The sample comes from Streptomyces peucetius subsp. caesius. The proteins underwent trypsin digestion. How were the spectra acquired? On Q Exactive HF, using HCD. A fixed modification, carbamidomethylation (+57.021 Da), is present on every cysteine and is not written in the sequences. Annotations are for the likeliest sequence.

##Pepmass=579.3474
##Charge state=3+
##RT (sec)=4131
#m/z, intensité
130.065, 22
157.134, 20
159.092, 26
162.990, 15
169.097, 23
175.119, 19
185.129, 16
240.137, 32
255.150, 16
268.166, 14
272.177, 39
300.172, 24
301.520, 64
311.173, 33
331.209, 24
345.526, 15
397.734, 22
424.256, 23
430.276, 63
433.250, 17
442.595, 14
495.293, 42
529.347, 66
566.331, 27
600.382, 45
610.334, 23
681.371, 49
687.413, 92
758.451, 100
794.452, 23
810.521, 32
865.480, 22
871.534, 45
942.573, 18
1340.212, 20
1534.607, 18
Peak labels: 758.451 y8; 687.413 y7; 529.347 y5; 430.276 y4; 681.371 b7; 600.382 y6; 871.534 y9; 495.293 internal-PAAALA; 272.177 a2; 311.173 internal-APAA; 159.092 immonium W; 331.209 y3; 300.172 b2; 169.097 internal-AP; 424.256 internal-PAAAL; 610.334 b6; 794.452 b8; 157.134 internal-LA-CO; 175.119 y1; 942.573 y10; 185.129 internal-LA
Hits:
1. WLAPAAALALASAVVVGR | near certain
Theoretical neutral mass: 1735.0145 Da
Precursor mass error: +3.4 ppm
Explained intensity: 70%
Backbone bonds with an ion: 12 of 17
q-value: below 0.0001
Protein: SRPBCC domain-containing protein (OGH68_19605, A0ABY6I8X5)
Taxon: Streptomyces peucetius